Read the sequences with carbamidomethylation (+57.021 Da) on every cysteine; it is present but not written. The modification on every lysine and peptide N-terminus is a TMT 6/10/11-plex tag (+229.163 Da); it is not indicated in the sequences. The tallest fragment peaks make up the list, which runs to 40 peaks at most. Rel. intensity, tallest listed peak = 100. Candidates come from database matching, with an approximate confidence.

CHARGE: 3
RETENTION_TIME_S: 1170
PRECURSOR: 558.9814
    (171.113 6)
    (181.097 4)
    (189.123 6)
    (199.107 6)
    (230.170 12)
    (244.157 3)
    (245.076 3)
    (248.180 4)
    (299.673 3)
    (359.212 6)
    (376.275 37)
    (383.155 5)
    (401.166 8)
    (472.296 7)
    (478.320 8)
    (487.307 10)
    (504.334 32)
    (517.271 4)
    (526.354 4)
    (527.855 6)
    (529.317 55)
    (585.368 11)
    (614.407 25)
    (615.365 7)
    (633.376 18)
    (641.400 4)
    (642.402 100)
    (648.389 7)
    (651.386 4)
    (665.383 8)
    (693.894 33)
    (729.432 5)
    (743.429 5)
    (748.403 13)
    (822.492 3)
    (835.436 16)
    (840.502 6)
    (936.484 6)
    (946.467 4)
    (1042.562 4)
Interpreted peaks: internal-LG 171.11, internal-PT-H2O 181.10, internal-PT 199.11, whole tag 230.17, y2-NH3^2 244.16, internal-DE 245.08, b1 359.21, y1 376.28, internal-PTSD 401.17, b2 472.30, y2-NH3 487.31, y2 504.33, y7^2 517.27, b3 529.32, a4 614.41, y3-H2O 615.37, y3 633.38, b4 642.40, y4 748.40, b6-H2O 822.49, y5 835.44, b6 840.50, y6 936.48, b8 1042.56
Peptide call: ELGLPTSDEQK (0.99)
Modified residues: only the fixed ones | Formula: C67[13C]8H125N15[15N]2O25 | Explained intensity: 77% | Backbone bonds with an ion: 10 of 10 | From protein: Nuclear movement protein nudC (CTHT_0060780, G0SF47) | Protein positions: 179-189 | Species: Chaetomium thermophilum | Measured neutral mass: 1673.922 Da | Residues whose order the peaks leave open: none

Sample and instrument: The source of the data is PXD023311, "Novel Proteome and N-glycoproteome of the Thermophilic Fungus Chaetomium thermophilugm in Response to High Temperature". The sample material stems from Thermochaetoides thermophila. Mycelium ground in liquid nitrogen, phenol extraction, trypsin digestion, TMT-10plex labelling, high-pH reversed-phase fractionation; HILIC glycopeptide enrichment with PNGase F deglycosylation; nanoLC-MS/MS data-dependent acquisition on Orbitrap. Conditions of this sample: strain: CGMCC 3.17990; material: mycelium; medium: CCM medium; time: 3 days growth; temperature: 30, 50 and 55 °C mixed in one TMT set; fraction: 8. Peptides were generated by digestion with trypsin. Precursors were fragmented using HCD; instrument: Q Exactive Plus.